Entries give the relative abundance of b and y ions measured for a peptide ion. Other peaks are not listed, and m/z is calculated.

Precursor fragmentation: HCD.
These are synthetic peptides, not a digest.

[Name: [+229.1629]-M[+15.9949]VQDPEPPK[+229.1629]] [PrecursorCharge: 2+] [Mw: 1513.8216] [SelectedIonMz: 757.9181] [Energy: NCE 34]
Peak m/z,height,ion
570.381,999,y3+
796.477,569,y5+
719.360,310,b4+
376.276,260,y1+
473.328,130,y2+
377.206,120,b1+
945.455,70,b6+
476.274,50,b2+
604.333,50,b3+
911.504,40,y6+
699.424,20,y4+
1039.562,20,y7+
1138.631,20,y8+
//

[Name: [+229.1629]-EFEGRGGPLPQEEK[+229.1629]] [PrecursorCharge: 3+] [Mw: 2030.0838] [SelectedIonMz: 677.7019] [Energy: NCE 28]
Peak m/z,height,ion
430.240,999,y5++
698.891,999,y11++
635.324,500,b3+
859.472,500,y5+
//

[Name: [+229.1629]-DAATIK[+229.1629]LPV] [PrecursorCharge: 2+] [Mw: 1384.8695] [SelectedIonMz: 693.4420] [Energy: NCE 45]
Peak m/z,height,ion
529.834,999,b6++
588.319,989,b4+
345.197,819,b1+
487.271,649,b3+
416.234,519,b2+
701.403,420,b5+
215.139,380,y2+
586.376,170,b7++
685.481,140,y4+
970.650,30,y7+
1058.661,30,b6+
328.223,20,y3+
798.565,20,y5+
//

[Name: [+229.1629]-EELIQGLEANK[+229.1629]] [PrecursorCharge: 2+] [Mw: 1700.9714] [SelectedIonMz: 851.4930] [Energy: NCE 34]
Peak m/z,height,ion
601.339,999,b3+
842.482,899,b5+
488.255,869,b2+
714.424,849,b4+
860.504,759,y6+
561.356,549,y3+
988.562,549,y7+
359.213,430,b1+
376.276,420,y1+
690.398,340,y4+
490.319,310,y2+
1101.646,310,y8+
1012.588,240,b7+
899.504,230,b6+
1141.630,220,b8+
1214.731,170,y9+
803.482,150,y5+
1212.667,120,b9+
1326.710,100,b10+
672.390,40,y10++
//

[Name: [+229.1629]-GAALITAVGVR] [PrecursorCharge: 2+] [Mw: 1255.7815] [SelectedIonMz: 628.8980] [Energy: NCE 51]
Peak m/z,height,ion
542.350,999,b4+
429.266,889,b3+
175.119,470,y1+
358.229,440,b2+
655.434,270,b5+
287.192,230,b1+
430.277,120,y4+
756.482,100,b6+
331.209,60,y3+
501.314,60,y5+
274.187,40,y2+
602.362,40,y6+
827.519,30,b7+
715.446,20,y7+
828.530,20,y8+
899.567,10,y9+
//